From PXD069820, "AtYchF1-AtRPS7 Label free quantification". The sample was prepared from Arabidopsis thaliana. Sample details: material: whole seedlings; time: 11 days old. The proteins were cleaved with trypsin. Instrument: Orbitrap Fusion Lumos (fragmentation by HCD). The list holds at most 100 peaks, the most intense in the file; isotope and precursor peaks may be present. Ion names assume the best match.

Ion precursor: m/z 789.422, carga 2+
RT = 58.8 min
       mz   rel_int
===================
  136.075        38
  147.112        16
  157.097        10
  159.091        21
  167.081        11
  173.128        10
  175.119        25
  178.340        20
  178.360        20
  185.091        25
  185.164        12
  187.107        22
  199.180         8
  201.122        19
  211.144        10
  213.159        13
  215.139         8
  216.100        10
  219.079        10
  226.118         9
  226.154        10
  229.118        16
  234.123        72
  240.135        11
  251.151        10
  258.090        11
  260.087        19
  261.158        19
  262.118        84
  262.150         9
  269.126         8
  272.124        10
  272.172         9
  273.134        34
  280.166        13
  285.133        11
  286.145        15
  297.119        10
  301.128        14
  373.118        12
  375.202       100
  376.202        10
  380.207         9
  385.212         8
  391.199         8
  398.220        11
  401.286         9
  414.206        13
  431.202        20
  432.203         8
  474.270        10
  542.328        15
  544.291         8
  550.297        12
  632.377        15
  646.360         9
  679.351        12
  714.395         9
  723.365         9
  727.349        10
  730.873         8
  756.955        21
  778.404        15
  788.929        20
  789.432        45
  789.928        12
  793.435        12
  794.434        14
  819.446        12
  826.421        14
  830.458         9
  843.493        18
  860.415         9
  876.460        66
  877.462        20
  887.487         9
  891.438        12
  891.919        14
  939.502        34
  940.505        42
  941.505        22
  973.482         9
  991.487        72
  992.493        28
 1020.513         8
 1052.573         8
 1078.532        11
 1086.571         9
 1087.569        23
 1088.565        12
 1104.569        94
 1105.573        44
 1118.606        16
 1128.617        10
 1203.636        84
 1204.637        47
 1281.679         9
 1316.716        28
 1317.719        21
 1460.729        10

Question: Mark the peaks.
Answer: y1 (175.119) | y3 (401.286) | y8 (876.460) | y9 (991.487) | y10 (1104.569) | y11 (1203.636) | y12 (1316.716) | b2 (262.118) | b3 (375.202) | b4 (474.270) | y6-H2O (714.395) | y9-H2O (973.482) | a2 (234.123) | int. DGS (260.087) | b3 M+1 (376.202) | y8 M+1 (877.462) | y9 M+1 (992.493) | y10 M+1 (1105.573) | y11 M+1 (1204.637) | y12 M+1 (1317.719)

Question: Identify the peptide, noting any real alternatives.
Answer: NFIVIDGSMAELIR 99%